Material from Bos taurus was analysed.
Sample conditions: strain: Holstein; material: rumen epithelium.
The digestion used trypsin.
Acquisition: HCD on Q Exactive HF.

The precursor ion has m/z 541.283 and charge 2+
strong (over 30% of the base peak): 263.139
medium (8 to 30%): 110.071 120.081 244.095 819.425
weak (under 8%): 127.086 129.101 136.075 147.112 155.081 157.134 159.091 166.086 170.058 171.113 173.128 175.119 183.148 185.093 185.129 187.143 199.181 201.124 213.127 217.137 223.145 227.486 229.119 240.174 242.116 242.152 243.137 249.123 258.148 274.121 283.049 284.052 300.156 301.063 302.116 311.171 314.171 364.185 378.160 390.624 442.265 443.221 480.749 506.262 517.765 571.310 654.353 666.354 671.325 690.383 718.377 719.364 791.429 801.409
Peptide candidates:
* KEALEFTPF (prob. 0.99)
Formula: C52H76N10O15 | Calculated monoisotopic mass: 1080.5492 Da | Residues the ladder does not order: K1-E2, A3-L4
Assigned peaks: 166.086: y(1); 263.139: y(2); 364.185: y(3); 258.148: b(2); 442.265: b(4); 571.310: b(5); 718.377: b(6); 819.425: b(7); 311.171: b(3)-H2O; 213.127: b(4)-NH3^2; 801.409: b(7)-H2O; 690.383: a(6); 791.429: a(7); 157.134: internal AL-CO; 185.129: internal AL; 249.123: internal FT; 314.171: internal EAL; 120.081: immonium F